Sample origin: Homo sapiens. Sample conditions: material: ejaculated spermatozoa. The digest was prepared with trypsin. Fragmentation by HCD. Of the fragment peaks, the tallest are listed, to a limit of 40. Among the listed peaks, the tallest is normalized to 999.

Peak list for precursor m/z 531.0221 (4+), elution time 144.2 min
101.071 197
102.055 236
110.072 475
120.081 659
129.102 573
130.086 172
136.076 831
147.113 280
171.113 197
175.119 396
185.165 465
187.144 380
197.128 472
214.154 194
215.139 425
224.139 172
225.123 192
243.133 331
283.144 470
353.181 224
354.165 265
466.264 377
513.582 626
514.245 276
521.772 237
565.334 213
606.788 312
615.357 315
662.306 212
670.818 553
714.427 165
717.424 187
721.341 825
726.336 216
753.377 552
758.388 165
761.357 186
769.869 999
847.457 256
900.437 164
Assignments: y12 2+ (769.87) | y11 2+ (721.34) | y12 3+ (513.58) | y10 2+ (670.82) | imm H (110.07) | int(VP) (197.13) | int(LE-CO) (215.14) | y1 (175.12) | b4-H2O (466.26) | int(LE) (243.13) | y9 2+ (606.79) | b3-NH3 (354.17) | imm E (102.06) | b3-H2O (353.18) | b5-H2O (565.33) | y10-NH3 2+ (662.31) | a1 (101.07) | a2 (214.15) | b2-NH3 (225.12) | y12-NH3 2+ (761.36) | b2-H2O (224.14)
ID: QLELVPTQNERPIHMC[Carbamidomethyl]R
Estimated confidence: 0.90
Calculated monoisotopic mass: 2120.0619 Da; Precursor mass error: -1.2 ppm; Bonds covered: 5 of 16; Protein match: Probable inactive peptidyl-prolyl cis-trans isomerase-like 6 (PPIL6, Q8IXY8); Species: Homo sapiens; Observed mass: 2120.059 Da